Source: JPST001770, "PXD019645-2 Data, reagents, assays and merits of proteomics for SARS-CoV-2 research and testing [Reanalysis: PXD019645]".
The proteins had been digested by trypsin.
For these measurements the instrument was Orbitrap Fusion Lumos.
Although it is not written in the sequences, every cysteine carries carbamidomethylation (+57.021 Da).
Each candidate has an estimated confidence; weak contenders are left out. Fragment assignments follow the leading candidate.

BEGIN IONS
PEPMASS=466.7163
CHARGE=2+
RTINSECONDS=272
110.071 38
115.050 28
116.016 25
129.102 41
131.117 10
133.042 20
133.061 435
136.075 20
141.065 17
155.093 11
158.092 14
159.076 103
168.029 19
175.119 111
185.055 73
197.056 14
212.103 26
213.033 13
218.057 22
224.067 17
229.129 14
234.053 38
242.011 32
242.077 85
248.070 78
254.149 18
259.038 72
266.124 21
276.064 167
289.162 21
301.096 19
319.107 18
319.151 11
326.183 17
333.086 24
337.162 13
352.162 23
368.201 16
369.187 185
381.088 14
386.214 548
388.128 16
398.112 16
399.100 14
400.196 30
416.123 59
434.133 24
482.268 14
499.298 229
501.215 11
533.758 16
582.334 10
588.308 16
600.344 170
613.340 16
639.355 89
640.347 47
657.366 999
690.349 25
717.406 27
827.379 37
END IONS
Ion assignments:
- 133.042: imm C(cam)
- 141.065: int(GT-H2O)
- 158.092: y1-NH3
- 159.076: int(GT)
- 175.119: y1
- 212.103: int(PN)
- 218.057: int(CG)
- 248.070: a2
- 276.064: b2
- 289.162: y2
- 301.096: int(CGT-H2O)
- 319.107: int(CGT)
- 333.086: b3
- 368.201: y3-H2O
- 369.187: y3-NH3
- 386.214: y3
- 400.196: y7-H2O++
- 416.123: b4-H2O
- 434.133: b4
- 482.268: y4-NH3
- 499.298: y4
- 582.334: y5-H2O
- 600.344: y5
- 639.355: y6-H2O
- 657.366: y6
Possible peptides:
1) DCGTLPNR 0.99
Mods: only the fixed ones
Molecular formula: C36H61N13O14S
Intensity explained: 69%
Cleavages seen: 6 of 7
Neutral mass: 931.418 Da
Residues the ladder does not order: D1-C2